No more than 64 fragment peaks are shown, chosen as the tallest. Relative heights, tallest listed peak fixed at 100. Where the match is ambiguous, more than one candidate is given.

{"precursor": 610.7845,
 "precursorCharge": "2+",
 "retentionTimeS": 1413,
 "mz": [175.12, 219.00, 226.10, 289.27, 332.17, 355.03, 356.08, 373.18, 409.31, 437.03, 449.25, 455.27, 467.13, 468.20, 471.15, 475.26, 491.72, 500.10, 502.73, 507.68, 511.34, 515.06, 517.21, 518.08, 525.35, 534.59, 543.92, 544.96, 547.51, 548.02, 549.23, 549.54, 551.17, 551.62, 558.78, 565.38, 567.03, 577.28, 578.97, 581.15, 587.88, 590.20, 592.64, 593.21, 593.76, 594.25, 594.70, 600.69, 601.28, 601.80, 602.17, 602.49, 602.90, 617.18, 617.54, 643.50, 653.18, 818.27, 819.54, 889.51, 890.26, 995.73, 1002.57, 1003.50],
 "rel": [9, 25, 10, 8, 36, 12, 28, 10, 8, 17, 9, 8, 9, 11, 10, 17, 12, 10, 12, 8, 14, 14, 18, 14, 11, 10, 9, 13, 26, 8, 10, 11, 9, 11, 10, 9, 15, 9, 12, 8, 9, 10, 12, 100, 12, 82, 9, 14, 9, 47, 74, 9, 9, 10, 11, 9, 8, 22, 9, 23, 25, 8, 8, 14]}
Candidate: M[Oxidation]ALANSAANDAR
Estimated confidence: 99%
PTMs: oxidation on M1 | Elemental formula: C47H81N17O19S | Calculated monoisotopic mass: 1219.5615 Da | Mass error: -5.8 ppm | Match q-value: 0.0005 | Protein: Amine oxidase (AB1Y20_008853, A0AB34IUJ0) | Measured neutral mass: 1219.554 Da | Order not shown by the fragments: M1-A2, N9-A11
Assignments: 175.12 = y1, 219.00 = b2, 332.17 = b3, 475.26 = y4, 500.10 = b5-NH3, 517.21 = b5, 602.17 = precursor-H2O++, 617.18 = y6, 818.27 = y8, 889.51 = y9, 1002.57 = y10

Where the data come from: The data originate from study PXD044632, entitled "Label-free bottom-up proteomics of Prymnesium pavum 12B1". The analysed material came from Prymnesium parvum. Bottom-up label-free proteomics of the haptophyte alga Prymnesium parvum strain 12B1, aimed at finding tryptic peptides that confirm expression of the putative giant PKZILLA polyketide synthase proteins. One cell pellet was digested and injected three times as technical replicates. Recorded for this sample: strain: 12B1; material: lyophilized cell pellet; extract: tryptic peptides (urea/SDS lysate). The protein sample was treated with trypsin for digestion. Acquisition: CID on Orbitrap Fusion. Fragment masses are of low resolution, good to about 0.5 m/z.